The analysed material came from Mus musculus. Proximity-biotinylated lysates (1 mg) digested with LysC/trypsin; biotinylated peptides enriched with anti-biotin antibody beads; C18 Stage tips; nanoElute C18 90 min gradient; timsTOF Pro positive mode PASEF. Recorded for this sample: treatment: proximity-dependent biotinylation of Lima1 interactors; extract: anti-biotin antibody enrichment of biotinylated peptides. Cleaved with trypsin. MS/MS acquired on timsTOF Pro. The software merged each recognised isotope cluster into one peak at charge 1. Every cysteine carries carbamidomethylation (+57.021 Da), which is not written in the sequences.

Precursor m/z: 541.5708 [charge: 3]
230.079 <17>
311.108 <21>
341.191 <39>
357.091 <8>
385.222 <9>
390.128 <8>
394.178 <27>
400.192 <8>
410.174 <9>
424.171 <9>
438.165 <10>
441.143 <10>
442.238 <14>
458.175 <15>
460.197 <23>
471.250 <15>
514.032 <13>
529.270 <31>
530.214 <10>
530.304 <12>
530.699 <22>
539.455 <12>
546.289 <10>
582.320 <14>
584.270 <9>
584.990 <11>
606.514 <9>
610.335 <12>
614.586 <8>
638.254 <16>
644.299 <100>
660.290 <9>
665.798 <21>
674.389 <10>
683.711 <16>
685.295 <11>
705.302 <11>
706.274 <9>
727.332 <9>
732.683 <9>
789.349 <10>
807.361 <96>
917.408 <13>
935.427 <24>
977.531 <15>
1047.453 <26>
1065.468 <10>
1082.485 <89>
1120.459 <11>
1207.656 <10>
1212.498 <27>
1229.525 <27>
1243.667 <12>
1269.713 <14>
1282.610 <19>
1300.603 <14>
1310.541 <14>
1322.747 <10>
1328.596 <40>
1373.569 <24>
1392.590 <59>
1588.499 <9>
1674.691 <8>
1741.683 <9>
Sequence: MVYM[Oxidation]FQYDSTHGK
How sure: 70%
Not ruled out: M[Oxidation]VYMFQYDSTHGK, probability 30%
The doubt is over which residue is modified.
Ion assignments, taking the likeliest candidate: 341.191 [y3+], 394.178 [b3+], 410.174 [int. VYM[Oxidation]], 442.238 [y4+], 458.175 [int. YM[Oxidation]F], 529.270 [y5+], 644.299 [y6+], 789.349 [y7-H2O+], 807.361 [y7+], 917.408 [y8-H2O+], 935.427 [y8+], 1065.468 [y9-NH3+], 1082.485 [y9+], 1212.498 [y10-NH3+], 1229.525 [y10+], 1392.590 [y11+]